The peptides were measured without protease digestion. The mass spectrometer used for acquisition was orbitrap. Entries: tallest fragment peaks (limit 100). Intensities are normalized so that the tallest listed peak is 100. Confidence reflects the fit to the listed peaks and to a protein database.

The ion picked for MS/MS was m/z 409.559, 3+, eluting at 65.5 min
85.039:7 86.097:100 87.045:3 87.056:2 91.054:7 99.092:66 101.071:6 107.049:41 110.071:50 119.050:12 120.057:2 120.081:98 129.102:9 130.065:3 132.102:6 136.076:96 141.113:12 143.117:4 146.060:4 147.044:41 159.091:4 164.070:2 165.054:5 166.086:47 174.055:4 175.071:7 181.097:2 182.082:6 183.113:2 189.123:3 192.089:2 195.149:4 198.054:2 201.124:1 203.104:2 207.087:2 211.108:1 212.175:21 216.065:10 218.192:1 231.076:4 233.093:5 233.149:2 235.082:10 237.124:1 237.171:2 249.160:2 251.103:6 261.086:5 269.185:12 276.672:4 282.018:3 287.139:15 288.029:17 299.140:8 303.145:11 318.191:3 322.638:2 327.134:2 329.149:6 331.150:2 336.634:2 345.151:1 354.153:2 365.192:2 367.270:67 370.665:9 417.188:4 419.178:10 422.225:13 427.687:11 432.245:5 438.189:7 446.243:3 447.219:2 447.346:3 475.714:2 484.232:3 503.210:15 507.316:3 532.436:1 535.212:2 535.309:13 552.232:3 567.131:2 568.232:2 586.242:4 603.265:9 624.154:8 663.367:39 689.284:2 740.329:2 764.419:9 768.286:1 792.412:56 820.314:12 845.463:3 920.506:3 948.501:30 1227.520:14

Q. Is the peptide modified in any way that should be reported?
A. The answer is no.

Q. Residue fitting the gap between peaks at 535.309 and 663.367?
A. That is a gap of 128.058, so it matches glutamine (Q) (residue mass 128.059).

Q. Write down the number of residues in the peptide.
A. 10 amino acid residues.

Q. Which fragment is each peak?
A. 166.086 = y1, 422.225 = b3, 535.309 = b4, 663.367 = b5, 792.412 = b6, 446.243 = b7^2, 948.501 = b8, 203.104 = b3-NH3^2, 507.316 = a4, 764.419 = a6, 920.506 = a8, 86.097 = Imm-L/I, 101.071 = Imm-Q, 110.071 = Imm-H, 120.081 = Imm-F

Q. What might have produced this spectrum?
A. RQHLQEVGLF
Estimated confidence: 0.99

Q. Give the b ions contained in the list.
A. b3, b4, b5, b6, b7 and b8.